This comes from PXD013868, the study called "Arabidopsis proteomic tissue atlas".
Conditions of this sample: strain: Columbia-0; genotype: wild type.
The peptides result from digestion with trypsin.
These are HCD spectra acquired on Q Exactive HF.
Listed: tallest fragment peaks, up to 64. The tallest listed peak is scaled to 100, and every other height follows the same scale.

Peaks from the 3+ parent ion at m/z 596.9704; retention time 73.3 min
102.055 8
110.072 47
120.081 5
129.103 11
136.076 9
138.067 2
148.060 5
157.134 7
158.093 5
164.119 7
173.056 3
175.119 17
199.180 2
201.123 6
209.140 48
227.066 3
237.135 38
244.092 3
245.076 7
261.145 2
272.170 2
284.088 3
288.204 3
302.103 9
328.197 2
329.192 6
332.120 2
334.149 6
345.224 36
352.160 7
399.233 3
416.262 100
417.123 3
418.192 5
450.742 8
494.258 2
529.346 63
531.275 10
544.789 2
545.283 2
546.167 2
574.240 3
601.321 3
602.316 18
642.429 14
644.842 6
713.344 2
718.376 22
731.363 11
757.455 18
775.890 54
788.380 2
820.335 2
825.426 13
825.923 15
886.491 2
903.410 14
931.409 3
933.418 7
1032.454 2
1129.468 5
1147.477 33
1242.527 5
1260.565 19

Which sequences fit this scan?
KSSDLAEGDEDLIAGIR, 99%

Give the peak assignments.
m/z 102.055: imm(E)
m/z 158.093: y1-NH3
m/z 173.056: internal GD
m/z 175.119: y1
m/z 227.066: internal DE-H2O
m/z 245.076: internal DE
m/z 288.204: y2
m/z 328.197: y3-NH3
m/z 345.224: y3
m/z 399.233: y4-NH3
m/z 416.262: y4
m/z 417.123: internal GDED
m/z 418.192: b4
m/z 529.346: y5
m/z 531.275: b5
m/z 574.240: b11++
m/z 602.316: b6
m/z 642.429: y6
m/z 713.344: b7-H2O
m/z 731.363: b7
m/z 757.455: y7
m/z 788.380: b8
m/z 886.491: y8
m/z 903.410: b9
m/z 1032.454: b10
m/z 1129.468: b11-H2O
m/z 1147.477: b11
m/z 1260.565: b12

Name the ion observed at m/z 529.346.
The signal at m/z 529.346 corresponds to y5, namely the last 5 residues (IAGIR), charge 1+.

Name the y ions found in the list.
y1, y2, y3, y4, y5, y6, y7 and y8.

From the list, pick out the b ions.
b4, b5, b6, b7, b8, b9, b10, b11 and b12.

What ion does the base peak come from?
What appears at m/z 416.262 is y4, namely the last 4 residues (AGIR), charge 1+.